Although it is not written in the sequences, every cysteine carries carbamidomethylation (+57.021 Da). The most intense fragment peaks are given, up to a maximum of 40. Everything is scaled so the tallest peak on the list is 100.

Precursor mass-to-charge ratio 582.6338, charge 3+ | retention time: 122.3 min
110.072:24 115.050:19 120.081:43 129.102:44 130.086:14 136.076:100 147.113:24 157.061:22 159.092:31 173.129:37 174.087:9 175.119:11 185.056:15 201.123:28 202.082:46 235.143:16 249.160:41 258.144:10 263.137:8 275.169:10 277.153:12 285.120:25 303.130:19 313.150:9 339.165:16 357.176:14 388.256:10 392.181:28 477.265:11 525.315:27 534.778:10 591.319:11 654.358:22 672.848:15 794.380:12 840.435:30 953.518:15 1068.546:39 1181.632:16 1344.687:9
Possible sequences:
- SNTVYLDLWEHLQK, probability 99%
Mods: none
Formula: C80H120N20O24
Theoretical neutral mass: 1744.8784 Da
From protein: Aminopeptidase N (Anpep, P97449)
Residues: 509-522
Species: Mus musculus
Observed mass: 1744.880 Da
Cleavage: one end was not made by the enzyme
Residues the ladder does not order: S1-N2
Annotated peaks: Y immonium = 136.08 | b2+ = 202.08 | y1-H2O+ = 129.10 | int YL-CO = 249.16 | y8+ = 1068.55 | int TV-CO = 173.13 | W immonium = 159.09 | y6+ = 840.44 | int YLD = 392.18 | int TV = 201.12 | y4+ = 525.32 | b3-H2O+ = 285.12 | y1+ = 147.11 | H immonium = 110.07 | y5+ = 654.36 | b3+ = 303.13 | y9+ = 1181.63 | int VY-CO = 235.14 | b2-NH3+ = 185.06 | y10++ = 672.85 | y7+ = 953.52 | y1-NH3+ = 130.09 | int YL = 277.15 | y9++ = 591.32 | y7++ = 477.27 | y3+ = 388.26 | y2+ = 275.17 | y8++ = 534.78 | y2-NH3+ = 258.14 | a2+ = 174.09 | y10+ = 1344.69 | int VY = 263.14

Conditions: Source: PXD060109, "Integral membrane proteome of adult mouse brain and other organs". Origin (species): Mus musculus. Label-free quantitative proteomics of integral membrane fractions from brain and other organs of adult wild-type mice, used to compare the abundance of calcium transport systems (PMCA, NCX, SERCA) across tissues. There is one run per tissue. Sample details: genotype: wild type; material: intestine; extract: integral membrane fraction (carbonate-extracted); time: adult. Protease: trypsin.